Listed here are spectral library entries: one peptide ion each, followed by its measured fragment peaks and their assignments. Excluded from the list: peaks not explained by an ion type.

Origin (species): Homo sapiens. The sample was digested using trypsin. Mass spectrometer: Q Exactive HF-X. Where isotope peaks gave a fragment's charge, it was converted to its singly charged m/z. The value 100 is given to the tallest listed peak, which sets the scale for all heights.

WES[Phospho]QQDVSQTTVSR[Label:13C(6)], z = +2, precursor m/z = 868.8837
268.171 20 y2
288.134 7 a2
316.129 12 b2
367.241 8 y3
468.288 13 y4
513.209 8 b4-H3PO4
569.335 22 y5
641.272 10 b5-H3PO4
697.395 17 y6
756.291 6 b6-H3PO4
767.406 5 y7-NH3
784.426 100 y7
855.369 10 b7-H3PO4
883.496 37 y8
998.522 68 y9
1108.568 7 y10-H2O
1109.556 10 y10-NH3
1126.580 44 y10
1236.626 7 y11-H2O
1254.648 8 y11
1323.662 47 y12-H3PO4
1421.643 10 y12
1452.698 11 y13-H3PO4
Match probability: 99%